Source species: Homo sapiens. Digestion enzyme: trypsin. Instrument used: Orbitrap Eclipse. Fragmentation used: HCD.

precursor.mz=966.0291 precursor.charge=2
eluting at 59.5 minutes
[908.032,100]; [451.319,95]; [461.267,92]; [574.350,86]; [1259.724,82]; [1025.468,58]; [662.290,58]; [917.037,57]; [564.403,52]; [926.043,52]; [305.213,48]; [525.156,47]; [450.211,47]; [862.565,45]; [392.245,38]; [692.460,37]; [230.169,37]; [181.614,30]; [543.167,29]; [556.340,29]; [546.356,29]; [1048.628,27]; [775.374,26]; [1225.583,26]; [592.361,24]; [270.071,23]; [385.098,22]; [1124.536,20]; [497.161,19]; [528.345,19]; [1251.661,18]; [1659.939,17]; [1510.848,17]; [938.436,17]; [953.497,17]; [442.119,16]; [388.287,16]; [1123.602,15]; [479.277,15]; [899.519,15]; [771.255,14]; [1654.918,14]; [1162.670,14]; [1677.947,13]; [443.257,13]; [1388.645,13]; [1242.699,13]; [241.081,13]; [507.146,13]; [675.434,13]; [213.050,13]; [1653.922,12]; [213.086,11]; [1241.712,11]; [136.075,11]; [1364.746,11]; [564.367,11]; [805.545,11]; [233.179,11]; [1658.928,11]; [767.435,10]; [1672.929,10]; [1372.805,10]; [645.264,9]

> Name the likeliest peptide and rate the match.
[TMTpro]-SS[Phospho]LPNGEGLQLK[TMTpro]
Assignment confidence: probable, 95%
Could also be: none

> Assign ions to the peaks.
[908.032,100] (?); [451.319,95] (y1); [461.267,92] (b2-H3PO4); [574.350,86] (b3-H3PO4); [1259.724,82] (y9); [1025.468,58] (?); [662.290,58] (?); [917.037,57] (parent-H3PO4 2+); [564.403,52] (y2); [926.043,52] (?); [305.213,48] (intact tag); [525.156,47] (?); [450.211,47] (?); [862.565,45] (y5); [392.245,38] (b1); [692.460,37] (y3); [230.169,37] (?); [181.614,30] (?); [543.167,29] (?); [556.340,29] (?); [546.356,29] (?); [1048.628,27] (y7); [775.374,26] (?); [1225.583,26] (?); [592.361,24] (?); [270.071,23] (?); [385.098,22] (?); [1124.536,20] (?); [497.161,19] (?); [528.345,19] (?); [1251.661,18] (?); [1659.939,17] (?); [1510.848,17] (?); [938.436,17] (?); [953.497,17] (?); [442.119,16] (?); [388.287,16] (?); [1123.602,15] (?); [479.277,15] (?); [899.519,15] (?); [771.255,14] (?); [1654.918,14] (?); [1162.670,14] (y8); [1677.947,13] (?); [443.257,13] (?); [1388.645,13] (?); [1242.699,13] (y9-NH3); [241.081,13] (?); [507.146,13] (?); [675.434,13] (y3-NH3); [213.050,13] (?); [1653.922,12] (?); [213.086,11] (?); [1241.712,11] (y9-H2O); [136.075,11] (?); [1364.746,11] (?); [564.367,11] (?); [805.545,11] (y4); [233.179,11] (?); [1658.928,11] (?); [767.435,10] (?); [1672.929,10] (?); [1372.805,10] (y10); [645.264,9] (?)

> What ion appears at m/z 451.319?
m/z 451.319 is assigned as y1, that is, the last residue (K), charge 1+.

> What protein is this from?
Protein phosphatase 1H (PPM1H, Q9ULR3), residues 123 to 134.